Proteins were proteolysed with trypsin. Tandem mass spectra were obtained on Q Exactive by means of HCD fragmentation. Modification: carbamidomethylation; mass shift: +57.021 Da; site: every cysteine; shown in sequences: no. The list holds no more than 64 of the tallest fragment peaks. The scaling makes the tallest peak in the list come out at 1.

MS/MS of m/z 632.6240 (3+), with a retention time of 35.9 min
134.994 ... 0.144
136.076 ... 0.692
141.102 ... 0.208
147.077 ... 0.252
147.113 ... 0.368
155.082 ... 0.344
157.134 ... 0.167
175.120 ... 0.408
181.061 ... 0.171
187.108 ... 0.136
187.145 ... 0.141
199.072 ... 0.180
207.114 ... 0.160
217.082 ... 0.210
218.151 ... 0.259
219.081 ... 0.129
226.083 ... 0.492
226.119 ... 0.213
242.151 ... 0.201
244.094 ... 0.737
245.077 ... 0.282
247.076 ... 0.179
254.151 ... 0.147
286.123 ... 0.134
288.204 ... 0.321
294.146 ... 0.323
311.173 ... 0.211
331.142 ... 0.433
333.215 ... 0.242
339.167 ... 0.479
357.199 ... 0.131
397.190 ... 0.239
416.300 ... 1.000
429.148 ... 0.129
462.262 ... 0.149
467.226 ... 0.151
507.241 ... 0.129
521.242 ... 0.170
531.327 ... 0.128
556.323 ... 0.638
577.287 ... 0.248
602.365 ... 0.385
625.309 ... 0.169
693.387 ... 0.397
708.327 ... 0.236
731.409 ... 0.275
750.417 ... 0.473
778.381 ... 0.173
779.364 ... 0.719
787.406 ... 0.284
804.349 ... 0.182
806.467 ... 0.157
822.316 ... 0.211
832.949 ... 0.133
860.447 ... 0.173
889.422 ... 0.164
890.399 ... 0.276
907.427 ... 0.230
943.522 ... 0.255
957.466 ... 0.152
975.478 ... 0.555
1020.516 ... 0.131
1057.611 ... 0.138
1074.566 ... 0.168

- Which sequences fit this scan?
  1. MDNKDSMVDEEADIRK [very strong]

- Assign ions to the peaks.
  y1: 147.113
a2: 219.081
b2: 247.076
y6-18^2+: 357.199
y3: 416.300
y4: 531.327
y5: 602.365
y6: 731.409
b7: 822.316
y7: 860.447
y8-18: 957.466
y8: 975.478

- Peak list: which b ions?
  b2 and b7.